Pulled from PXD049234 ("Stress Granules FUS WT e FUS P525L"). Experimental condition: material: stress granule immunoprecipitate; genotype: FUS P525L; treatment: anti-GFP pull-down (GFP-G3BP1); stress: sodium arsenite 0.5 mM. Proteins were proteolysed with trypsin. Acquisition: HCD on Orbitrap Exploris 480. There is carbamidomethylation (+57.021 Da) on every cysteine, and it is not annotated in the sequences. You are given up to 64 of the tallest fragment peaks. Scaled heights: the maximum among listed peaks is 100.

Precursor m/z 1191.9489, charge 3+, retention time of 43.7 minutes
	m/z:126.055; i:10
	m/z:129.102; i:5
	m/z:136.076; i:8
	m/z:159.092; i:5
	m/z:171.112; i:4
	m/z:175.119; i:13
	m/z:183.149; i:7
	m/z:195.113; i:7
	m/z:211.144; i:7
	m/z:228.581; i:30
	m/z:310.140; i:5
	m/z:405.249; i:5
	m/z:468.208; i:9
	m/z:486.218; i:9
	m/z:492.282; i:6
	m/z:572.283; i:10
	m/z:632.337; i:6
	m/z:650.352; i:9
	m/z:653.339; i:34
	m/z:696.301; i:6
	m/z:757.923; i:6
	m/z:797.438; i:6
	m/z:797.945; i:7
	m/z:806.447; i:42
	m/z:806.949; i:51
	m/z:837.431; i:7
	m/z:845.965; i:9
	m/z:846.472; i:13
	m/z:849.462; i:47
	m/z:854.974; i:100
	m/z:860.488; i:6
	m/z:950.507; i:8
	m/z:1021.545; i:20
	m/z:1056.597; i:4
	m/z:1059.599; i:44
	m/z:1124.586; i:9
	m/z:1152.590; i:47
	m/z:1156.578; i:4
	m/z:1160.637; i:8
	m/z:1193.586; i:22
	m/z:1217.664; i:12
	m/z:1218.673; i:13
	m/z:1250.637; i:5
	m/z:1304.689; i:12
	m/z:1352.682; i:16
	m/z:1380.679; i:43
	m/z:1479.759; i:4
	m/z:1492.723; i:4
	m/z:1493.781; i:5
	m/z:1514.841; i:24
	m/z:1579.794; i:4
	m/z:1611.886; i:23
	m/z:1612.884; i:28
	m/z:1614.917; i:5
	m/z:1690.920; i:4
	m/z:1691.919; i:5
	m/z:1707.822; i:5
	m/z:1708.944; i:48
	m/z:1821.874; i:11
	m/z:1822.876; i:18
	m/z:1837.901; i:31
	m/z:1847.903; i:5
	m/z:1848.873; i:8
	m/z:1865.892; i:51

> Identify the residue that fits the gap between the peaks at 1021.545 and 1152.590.
Observed 131.045, residue mass 131.040, matched to methionine (M).

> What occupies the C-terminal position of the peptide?
R = arginine.

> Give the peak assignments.
136.076 → imm(Y)
175.119 → y1
183.149 → internal-PL-28
195.113 → internal-PP
211.144 → internal-PL
405.249 → internal-PPPL
486.218 → internal-PTEGT
492.282 → internal-PPPLS
572.283 → b4
653.339 → y5
757.923 → y14(2+)
797.438 → y15-18(2+)
797.945 → y15-17(2+)
806.447 → y15(2+)
806.949 → y15(2+) M+1
837.431 → b7
845.965 → y16-18(2+)
846.472 → y16-17(2+)
849.462 → y7
854.974 → y16(2+)
950.507 → b8
1021.545 → b9
1059.599 → y9
1124.586 → a10
1152.590 → b10
1160.637 → y10
1217.664 → y11
1218.673 → y11 M+1
1304.689 → y12
1352.682 → a12
1380.679 → b12
1514.841 → y14
1611.886 → y15
1612.884 → y15 M+1
1690.920 → y16-18
1691.919 → y16-17
1707.822 → b15
1708.944 → y16
1837.901 → a17
1847.903 → b17-18
1848.873 → b17-17
1865.892 → b17

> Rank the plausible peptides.
[Acetyl]-MLERPPALAMPMPTEGTPPPLSGTPIPVPAYFR
Assignment confidence: near certain
Other possibilities: none